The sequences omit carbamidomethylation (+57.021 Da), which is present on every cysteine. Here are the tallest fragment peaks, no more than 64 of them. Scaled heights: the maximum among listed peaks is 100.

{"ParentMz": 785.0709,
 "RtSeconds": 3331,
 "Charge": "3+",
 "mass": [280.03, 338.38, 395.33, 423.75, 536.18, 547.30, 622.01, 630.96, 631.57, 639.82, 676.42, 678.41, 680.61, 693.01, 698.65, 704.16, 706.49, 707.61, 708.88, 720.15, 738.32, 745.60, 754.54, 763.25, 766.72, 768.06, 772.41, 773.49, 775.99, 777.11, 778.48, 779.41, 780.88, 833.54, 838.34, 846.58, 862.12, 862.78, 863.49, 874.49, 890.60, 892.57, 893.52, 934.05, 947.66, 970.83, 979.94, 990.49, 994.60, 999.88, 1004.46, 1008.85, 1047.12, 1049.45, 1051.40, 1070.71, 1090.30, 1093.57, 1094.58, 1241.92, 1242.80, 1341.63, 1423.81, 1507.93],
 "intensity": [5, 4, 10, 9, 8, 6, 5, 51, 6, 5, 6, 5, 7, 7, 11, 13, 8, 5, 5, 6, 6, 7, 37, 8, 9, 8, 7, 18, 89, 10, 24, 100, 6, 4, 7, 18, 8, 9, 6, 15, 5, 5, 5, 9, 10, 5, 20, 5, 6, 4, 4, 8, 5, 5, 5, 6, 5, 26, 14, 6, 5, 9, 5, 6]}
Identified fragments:
y_2 +YR: 338.38
y_3 +G: 395.33
y_6 +ALV: 678.41
y_8 +PA: 846.58
y_8++: 423.75
y_9 +T: 947.66
y_12++ +PSE: 630.96
y_13++ +V: 680.61
y_19++: 1047.12
y_19+++: 698.65
b_8: 994.60
b_9 +V: 1093.57
b_12++ +PSE: 704.16
b_13 +T: 1507.93
b_13++: 754.54
b_18++: 979.94
b_19++ +G: 1008.85
b_20++ +Y: 1090.30
y_12-H2O++: 622.01
b_13-H2O++: 745.60
precursor-H2O+++: 779.41
b_9 iso1: 1094.58
Call: IFFANHTYVPSETPAALVGYR
Confidence: 90%
PTMs: none; Molecular formula: C111H161N27O30; Calculated monoisotopic mass: 2352.1903 Da; Mass error: +0.3 ppm; Intensity explained: 50%; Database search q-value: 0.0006; Measured neutral mass: 2352.191 Da; Residues the ladder does not order: I1-F2, F3-Y8, P10-E12, P14-A15, A16-V18

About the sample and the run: Recorded for this sample: organism: Glycine max. The peptides come from proteins digested with trypsin. The measurements were made on LTQ Orbitrap. Fragment tolerance: 0.5 m/z.